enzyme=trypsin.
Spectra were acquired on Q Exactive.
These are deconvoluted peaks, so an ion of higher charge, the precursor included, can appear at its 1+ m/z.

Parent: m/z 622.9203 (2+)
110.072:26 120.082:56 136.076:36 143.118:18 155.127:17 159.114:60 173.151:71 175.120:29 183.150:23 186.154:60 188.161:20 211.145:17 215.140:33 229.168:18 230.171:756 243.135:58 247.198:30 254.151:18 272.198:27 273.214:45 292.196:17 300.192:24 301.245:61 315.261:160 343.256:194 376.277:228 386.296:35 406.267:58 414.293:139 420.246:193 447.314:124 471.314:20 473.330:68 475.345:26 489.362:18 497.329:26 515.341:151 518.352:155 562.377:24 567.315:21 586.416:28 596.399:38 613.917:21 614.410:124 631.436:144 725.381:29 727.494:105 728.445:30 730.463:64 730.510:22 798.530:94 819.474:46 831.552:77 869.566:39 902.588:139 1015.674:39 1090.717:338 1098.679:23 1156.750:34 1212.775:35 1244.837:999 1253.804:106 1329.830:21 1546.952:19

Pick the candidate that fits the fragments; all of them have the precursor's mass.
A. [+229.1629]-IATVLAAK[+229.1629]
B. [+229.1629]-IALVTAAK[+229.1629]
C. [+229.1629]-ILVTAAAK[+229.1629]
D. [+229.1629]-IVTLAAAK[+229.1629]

A, that is, [+229.1629]-IATVLAAK[+229.1629].

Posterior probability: 0.99
Ions assigned:
- parent, 1244.837
- tag ion, 230.171
- y_1, 376.277
- b_1, 343.256
- a_1, 315.261
- y_3, 518.352
- b_3, 515.341
- y_4, 631.436
- b_2, 414.293
- y_7, 902.588
- y_2, 447.314
- b_4, 614.410
- b_5, 727.494
- b_6, 798.530
- y_6, 831.552
- b_7, 869.566
- b_4-18, 596.399
- a_2, 386.296
- a_4, 586.416
- b_3-18, 497.329
- y_5, 730.510
- parent-18^2+, 613.917